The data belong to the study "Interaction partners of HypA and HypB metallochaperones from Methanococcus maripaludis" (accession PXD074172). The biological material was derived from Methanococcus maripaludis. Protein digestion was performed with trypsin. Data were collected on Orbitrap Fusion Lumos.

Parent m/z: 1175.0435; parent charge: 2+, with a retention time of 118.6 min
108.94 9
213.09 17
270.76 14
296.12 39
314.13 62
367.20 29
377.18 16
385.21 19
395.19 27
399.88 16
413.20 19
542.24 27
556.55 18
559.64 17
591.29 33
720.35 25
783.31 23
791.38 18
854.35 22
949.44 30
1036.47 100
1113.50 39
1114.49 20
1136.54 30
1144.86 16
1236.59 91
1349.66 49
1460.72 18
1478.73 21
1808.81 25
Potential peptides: {"(+26.02)-EGTVEDGSAQITVSASAESDEIK": "probable, 90%"}
Error: -6.1 ppm
Explained intensity: 74%
Protein match: S-layer protein (TIGR01564 family) (HNP95_001209, A0A7J9PWD1)
Protein's organism: Methanococcus maripaludis
Neutral mass: 2348.072 Da
Annotated peaks: 1036.47 (y10), 1236.59 (y12), 314.13 (b3), 1349.66 (y13), 1113.50 (b11), 296.12 (b3-H2O), 591.29 (y5), 949.44 (y9), 542.24 (b5), 395.19 (b4-H2O), 720.35 (y6), 783.31 (b8-H2O), 854.35 (b9-H2O), 413.20 (b4), 385.21 (a4), 791.38 (y7), 1460.72 (y14-NH3), 213.09 (b2)